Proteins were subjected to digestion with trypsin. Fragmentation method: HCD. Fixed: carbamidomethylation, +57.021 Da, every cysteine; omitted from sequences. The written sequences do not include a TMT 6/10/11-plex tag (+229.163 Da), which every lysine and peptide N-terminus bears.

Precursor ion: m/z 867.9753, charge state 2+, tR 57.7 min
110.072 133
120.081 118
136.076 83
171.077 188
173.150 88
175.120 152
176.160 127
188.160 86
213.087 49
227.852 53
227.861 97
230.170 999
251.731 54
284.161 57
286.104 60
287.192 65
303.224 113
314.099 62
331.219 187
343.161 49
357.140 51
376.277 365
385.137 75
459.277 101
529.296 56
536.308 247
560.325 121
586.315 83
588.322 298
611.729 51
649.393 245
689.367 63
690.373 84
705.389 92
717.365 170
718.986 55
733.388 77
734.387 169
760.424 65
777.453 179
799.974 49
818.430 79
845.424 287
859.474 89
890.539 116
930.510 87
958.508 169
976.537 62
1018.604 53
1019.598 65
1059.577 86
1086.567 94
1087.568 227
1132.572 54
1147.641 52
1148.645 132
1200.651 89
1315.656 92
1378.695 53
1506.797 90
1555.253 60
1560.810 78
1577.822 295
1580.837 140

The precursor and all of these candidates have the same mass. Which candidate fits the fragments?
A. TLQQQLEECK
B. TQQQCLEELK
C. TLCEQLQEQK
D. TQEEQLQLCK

TQEEQLQLCK (D). b and y ions matched in the spectrum: 3 for A, 3 for B, 3 for C and 14 for D.

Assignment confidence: 99%
Peaks accounted for:
376.277 y1
536.308 y2
649.393 y3
777.453 y4
890.539 y5
1018.604 y6
1147.641 y7
331.219 b1
459.277 b2
588.322 b3
717.365 b4
845.424 b5
958.508 b6
1086.567 b7
760.424 y4-17
303.224 a1
560.325 a3
689.367 a4
930.510 a6
859.474 precursor-17^2
230.170 cleaved tag